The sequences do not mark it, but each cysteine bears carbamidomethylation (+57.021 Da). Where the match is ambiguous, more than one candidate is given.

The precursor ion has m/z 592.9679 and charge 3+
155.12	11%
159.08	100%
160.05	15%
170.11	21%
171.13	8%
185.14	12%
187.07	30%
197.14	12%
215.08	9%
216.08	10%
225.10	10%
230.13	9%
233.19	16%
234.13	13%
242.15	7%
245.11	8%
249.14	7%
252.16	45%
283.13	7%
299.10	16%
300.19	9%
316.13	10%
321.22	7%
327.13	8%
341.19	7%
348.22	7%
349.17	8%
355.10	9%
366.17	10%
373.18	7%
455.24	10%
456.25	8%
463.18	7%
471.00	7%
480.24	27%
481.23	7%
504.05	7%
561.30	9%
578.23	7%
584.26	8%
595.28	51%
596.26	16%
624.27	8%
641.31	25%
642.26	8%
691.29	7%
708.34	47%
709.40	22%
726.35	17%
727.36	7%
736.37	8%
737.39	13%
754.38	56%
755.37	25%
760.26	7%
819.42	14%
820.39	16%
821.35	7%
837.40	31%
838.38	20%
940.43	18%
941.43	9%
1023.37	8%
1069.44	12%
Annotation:
m/z 155.12: y1 +K[Label:13C(6)15N(2)]
m/z 252.16: y2 +P
m/z 366.17: y3 +N
m/z 480.24: y4 +N
m/z 595.28: y5 +D
m/z 708.34: y6 +I
m/z 837.40: y7 +E
m/z 1023.37: y8 +W
m/z 341.19: b3 +K[Label:13C(6)15N(2)]GF
m/z 455.24: b4 +N
m/z 584.26: b5 +E
m/z 641.31: b6 +G
m/z 321.22: b6++
m/z 754.38: b7 +L
m/z 940.43: b8 +W
m/z 471.00: b8++
m/z 1069.44: b9 +E
m/z 348.22: y3-H2O
m/z 349.17: y3-NH3
m/z 463.18: y4-NH3
m/z 578.23: y5-NH3
m/z 691.29: y6-NH3
m/z 819.42: y7-H2O
m/z 820.39: y7-NH3
m/z 624.27: b6-NH3
m/z 736.37: b7-H2O
m/z 737.39: b7-NH3
m/z 159.08: imm. W
m/z 481.23: y4 M+1
m/z 596.26: y5 M+1
m/z 642.26: b6 M+1
m/z 709.40: y6 M+1
m/z 755.37: b7 M+1
m/z 821.35: y7-NH3 M+1
m/z 838.38: y7 M+1
m/z 941.43: b8 M+1
Proposed sequence: K[Label:13C(6)15N(2)]GFNEGLWEIDNNPK[Label:13C(6)15N(2)]
Estimated confidence: 99%
PTMs: a heavy SILAC label on K1 and a heavy SILAC label on K15 | Calculated monoisotopic mass: 1775.8813 Da | Error: +0.3 ppm | Share of listed intensity explained: 69% | Protein's organism: Homo sapiens | Observed mass: 1775.882 Da | Residues whose order the peaks leave open: K1-F3

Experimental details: Biological source: Homo sapiens. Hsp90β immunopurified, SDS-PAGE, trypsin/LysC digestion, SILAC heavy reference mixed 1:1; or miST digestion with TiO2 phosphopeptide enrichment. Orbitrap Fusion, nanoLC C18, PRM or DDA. What were the spectra measured on? Orbitrap Fusion. Fragment tolerance: 0.5 m/z.